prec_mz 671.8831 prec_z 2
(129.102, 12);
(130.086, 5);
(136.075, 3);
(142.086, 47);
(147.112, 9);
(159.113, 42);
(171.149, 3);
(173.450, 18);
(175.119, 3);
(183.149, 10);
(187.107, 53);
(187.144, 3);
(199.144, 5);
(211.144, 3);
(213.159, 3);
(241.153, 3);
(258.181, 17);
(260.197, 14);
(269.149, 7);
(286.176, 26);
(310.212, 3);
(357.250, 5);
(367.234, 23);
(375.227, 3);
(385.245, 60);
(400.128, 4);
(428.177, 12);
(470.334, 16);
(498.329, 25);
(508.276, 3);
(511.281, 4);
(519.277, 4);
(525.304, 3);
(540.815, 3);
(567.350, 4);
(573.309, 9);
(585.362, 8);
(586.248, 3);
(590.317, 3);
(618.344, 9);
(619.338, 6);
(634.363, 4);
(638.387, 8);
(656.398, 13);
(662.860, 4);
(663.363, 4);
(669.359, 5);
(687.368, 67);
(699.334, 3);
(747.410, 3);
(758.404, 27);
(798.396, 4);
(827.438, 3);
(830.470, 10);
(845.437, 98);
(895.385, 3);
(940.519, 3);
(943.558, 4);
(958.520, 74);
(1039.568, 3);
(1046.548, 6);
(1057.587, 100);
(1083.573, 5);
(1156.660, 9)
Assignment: K[Carboxymethyl]VVISAPAGSDLK - fair
Neutral mass: 1341.752 Da
Ions assigned:
* 1057.587 = y11
* 845.437 = y9
* 958.520 = y10
* 687.368 = y7
* 385.245 = b3
* 159.113 = a1
* 758.404 = y8
* 286.176 = b2
* 498.329 = b4
* 367.234 = b3-H2O
* 258.181 = a2
* 470.334 = a4
* 260.197 = y2
* 656.398 = b6
* 129.102 = y1-H2O
* 428.177 = internal PAGSD
* 1156.660 = y12
* 147.112 = y1
* 585.362 = b5
* 638.387 = b6-H2O
* 269.149 = b2-NH3
* 130.086 = y1-NH3
* 1083.573 = b11
* 357.250 = a3
* 199.144 = internal VV
* 669.359 = y7-H2O
* 519.277 = y5
* 663.363 = p-NH3++
* 567.350 = b5-H2O
* 213.159 = internal VI
* 590.317 = y6
* 940.519 = y10-H2O
* 171.149 = internal VV-CO
* 375.227 = y3

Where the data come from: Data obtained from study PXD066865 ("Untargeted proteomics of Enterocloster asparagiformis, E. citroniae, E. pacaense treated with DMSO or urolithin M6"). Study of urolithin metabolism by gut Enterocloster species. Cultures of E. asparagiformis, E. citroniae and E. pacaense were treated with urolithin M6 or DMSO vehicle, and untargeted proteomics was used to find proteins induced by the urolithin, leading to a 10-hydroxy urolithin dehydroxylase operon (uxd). Anaerobic cultures treated 4 h with 50 µM urolithin M6 or DMSO; cells pelleted, PBS-washed, sonicated in Tris/NaCl lysis buffer with protease inhibitors; soluble proteins analysed by untargeted LC-MS/MS on an Orbitrap Fusion. The sample was digested using trypsin. The instrument used was Orbitrap Fusion.